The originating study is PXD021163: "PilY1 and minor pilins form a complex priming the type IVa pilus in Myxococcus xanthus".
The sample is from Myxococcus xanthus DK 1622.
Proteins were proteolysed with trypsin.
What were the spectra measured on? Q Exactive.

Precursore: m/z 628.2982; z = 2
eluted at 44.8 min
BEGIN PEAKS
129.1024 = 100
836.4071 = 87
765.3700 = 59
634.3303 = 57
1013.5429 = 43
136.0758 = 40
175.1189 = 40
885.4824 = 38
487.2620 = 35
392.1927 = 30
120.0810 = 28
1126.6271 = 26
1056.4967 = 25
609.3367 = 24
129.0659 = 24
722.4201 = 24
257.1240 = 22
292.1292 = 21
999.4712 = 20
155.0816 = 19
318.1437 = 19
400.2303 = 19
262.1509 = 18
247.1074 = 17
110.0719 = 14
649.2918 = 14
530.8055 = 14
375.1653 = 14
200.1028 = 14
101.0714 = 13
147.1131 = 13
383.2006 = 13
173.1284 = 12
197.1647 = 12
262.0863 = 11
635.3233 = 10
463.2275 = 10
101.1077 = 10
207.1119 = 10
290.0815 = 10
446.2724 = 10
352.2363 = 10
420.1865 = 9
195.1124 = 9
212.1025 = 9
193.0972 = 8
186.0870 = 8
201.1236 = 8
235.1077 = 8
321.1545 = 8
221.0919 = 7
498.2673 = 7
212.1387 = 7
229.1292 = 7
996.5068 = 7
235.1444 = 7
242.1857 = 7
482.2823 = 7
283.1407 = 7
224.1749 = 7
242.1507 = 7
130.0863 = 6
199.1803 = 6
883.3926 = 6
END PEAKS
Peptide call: AGAGYAMFSPQR [high]
Modifications: none
Matched intensity: 50%
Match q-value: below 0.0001
Source protein: Adventurous gliding motility protein CglE (MXAN_4866, Q1D2U9)
Position in protein: 145-156
Species: Myxococcus xanthus
Precursor neutral mass: 1254.582 Da
Order not fixed by the main ion series: A1-G2, P10-Q11
Peak annotations: [(836.4071, "y7"), (765.3700, "y6"), (634.3303, "y5"), (136.0758, "imm. Y"), (175.1189, "y1"), (487.2620, "y4"), (392.1927, "a5"), (120.0810, "imm. F"), (1056.4967, "y9"), (129.0659, "b2"), (257.1240, "b4"), (292.1292, "internal-AGY"), (999.4712, "y8"), (400.2303, "y3"), (200.1028, "b3"), (101.0714, "a2"), (383.2006, "y3-NH3"), (207.1119, "internal-YA-CO"), (420.1865, "b5"), (193.0972, "internal-GY-CO"), (186.0870, "internal-GAG"), (235.1077, "internal-YA"), (221.0919, "internal-GY"), (229.1292, "a4")]
Likely also present: KLQYLYAVTR, charge 2, m/z 627.86; its peaks: b2 242.1857, y4 446.2724, y5 609.3367, y6 722.4201, y7 885.4824, y8 1013.5429, y9 1126.6271